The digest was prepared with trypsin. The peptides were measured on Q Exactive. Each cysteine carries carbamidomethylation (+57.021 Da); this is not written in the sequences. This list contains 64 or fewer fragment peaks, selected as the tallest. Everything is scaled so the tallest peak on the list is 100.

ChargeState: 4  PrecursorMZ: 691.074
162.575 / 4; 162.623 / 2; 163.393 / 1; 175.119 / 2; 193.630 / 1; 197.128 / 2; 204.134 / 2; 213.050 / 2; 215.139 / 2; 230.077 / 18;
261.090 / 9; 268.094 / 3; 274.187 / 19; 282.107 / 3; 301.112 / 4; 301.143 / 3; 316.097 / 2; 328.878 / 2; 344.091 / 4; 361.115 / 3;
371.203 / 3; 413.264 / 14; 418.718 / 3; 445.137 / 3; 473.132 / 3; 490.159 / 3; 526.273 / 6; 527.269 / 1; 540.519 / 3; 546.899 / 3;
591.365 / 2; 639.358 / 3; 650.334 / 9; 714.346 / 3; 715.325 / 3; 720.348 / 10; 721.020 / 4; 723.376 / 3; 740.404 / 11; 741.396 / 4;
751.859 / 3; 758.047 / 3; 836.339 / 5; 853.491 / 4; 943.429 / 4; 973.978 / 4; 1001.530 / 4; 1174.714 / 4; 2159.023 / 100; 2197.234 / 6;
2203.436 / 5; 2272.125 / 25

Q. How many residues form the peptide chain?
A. Length: 24 residues.

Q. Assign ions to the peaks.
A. y1 (175.119); internal LT-18 (197.128); b2-17 (213.050); internal LT (215.139); b2 (230.077); internal ME (261.090); y2 (274.187); b3-17 (344.091); b3 (361.115); y3-18 (371.203); b4-17 (473.132); b4 (490.159); y4 (526.273); y5 (639.358); y19(3+) (720.348); y6-17 (723.376); y6 (740.404); y20(3+) (758.047); y7 (853.491); y17(2+) (973.978); y19 (2159.023); y20 (2272.125)

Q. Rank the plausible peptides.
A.
#1 DNMELPDDTRFEVGSDSLTIHDVR | 99%

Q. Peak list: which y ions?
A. y1, y2, y4, y5, y6, y7, y17, y19 and y20.